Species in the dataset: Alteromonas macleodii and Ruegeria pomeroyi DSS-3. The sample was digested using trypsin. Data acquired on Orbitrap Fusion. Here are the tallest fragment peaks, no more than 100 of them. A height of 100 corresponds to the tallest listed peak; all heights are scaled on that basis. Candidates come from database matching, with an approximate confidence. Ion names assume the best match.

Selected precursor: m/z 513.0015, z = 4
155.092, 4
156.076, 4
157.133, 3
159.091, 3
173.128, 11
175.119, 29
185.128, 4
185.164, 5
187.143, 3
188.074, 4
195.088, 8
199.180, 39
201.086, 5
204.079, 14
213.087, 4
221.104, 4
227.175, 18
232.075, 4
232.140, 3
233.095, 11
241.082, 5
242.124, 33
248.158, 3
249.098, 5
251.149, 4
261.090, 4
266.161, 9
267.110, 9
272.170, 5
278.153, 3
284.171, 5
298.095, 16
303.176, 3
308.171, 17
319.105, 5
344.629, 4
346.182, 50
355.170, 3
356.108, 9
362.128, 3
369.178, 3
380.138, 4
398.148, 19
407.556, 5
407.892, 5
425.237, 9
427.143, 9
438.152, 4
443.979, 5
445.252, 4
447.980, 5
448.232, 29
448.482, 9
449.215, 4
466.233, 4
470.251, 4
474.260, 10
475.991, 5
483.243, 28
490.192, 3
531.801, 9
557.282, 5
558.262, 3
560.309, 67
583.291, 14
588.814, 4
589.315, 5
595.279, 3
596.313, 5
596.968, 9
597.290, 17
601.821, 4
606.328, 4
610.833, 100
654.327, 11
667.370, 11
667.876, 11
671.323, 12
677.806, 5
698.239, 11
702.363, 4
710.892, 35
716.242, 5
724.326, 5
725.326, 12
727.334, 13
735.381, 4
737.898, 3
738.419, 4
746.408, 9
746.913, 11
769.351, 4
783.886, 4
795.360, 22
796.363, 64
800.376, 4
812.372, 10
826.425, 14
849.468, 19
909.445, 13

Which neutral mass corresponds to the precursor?
Result 2047.977 Da; calc: (m/z − 1.00728) × 4.

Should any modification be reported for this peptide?
Yes. The peptide carries the following: carbamidomethylation on C4.

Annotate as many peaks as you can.
* 175.119 = y1
* 346.182 = y3
* 483.243 = y4
* 242.124 = y4²⁺
* 849.468 = y8
* 425.237 = y8²⁺
* 531.801 = y10²⁺
* 560.309 = y11²⁺
* 610.833 = y12²⁺
* 407.556 = y12³⁺
* 667.370 = y13²⁺
* 445.252 = y13³⁺
* 710.892 = y14²⁺
* 474.260 = y14³⁺
* 746.408 = y15²⁺
* 826.425 = y16²⁺
* 596.968 = y17³⁺
* 447.980 = y17⁴⁺
* 261.090 = b2
* 398.148 = b3
* 716.242 = b6
* 677.806 = b13²⁺
* 727.334 = b14²⁺
* 783.886 = b15²⁺
* 735.381 = y7-NH3
* 601.821 = y12-H2O²⁺
* 737.898 = y15-NH3²⁺
* 380.138 = b3-H2O
* 698.239 = b6-H2O
* 233.095 = a2
* 195.088 = internal HG
* 204.079 = internal C(+57.02)A-CO
* 232.075 = internal C(+57.02)A
* 249.098 = internal EH-H2O
* 251.149 = internal LH
* 267.110 = internal EH
* 298.095 = internal HC(+57.02)
* 319.105 = internal C(+57.02)AS
* 407.892 = y12³⁺ iso1
* 667.876 = y13²⁺ iso1
* 746.913 = y15²⁺ iso1

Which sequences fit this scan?
MEHC(+57.02)ASLTGGRPGVLHGNR
Chance of being right: 0.99
Likely co-fragmented peptide: LGHLANEENSWHK (3+, m/z 512.25): y2 284.171, b3 308.171, y3 470.251, y4 557.282, y5 671.323